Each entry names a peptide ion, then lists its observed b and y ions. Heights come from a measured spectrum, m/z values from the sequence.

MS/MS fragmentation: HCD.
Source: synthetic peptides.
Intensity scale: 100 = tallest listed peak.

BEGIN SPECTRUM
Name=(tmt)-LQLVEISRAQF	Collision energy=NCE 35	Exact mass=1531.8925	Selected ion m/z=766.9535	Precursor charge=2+
mass,Relative [%],Annotation
294.145,11,y2
343.254,90,b1
471.313,84,b2
521.283,9,y4
584.397,52,b3
584.866,37,b8++
608.315,15,y5
620.385,10,b9++
683.465,55,b4
684.414,36,b10++
721.399,48,y6
812.508,100,b5
850.442,38,y7
925.592,35,b6
949.510,51,y8
1012.624,18,b7
1062.594,42,y9
1190.653,67,y10
END SPECTRUM

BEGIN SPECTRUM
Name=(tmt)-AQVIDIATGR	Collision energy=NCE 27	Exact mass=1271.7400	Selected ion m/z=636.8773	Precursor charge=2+
mass,Relative [%],Annotation
301.207,14,b1
517.309,86,y5
756.445,100,b5
972.547,14,y9
END SPECTRUM

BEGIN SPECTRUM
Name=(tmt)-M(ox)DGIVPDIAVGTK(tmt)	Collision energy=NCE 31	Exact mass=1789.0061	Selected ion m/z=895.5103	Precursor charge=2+
mass,Relative [%],Annotation
376.276,19,y1
377.206,10,b1
477.323,9,y2
492.233,24,b2
534.345,40,y3
549.254,4,b3
633.413,17,y4
662.338,27,b4
704.450,17,y5
761.406,52,b5
817.534,38,y6
932.561,4,y7
973.486,16,b7
1029.614,100,y8
1086.570,5,b8
1128.683,21,y9
1157.607,5,b9
1241.767,1,y10
1256.676,8,b10
1298.788,25,y11
1313.697,1,b11
1413.815,8,y12
END SPECTRUM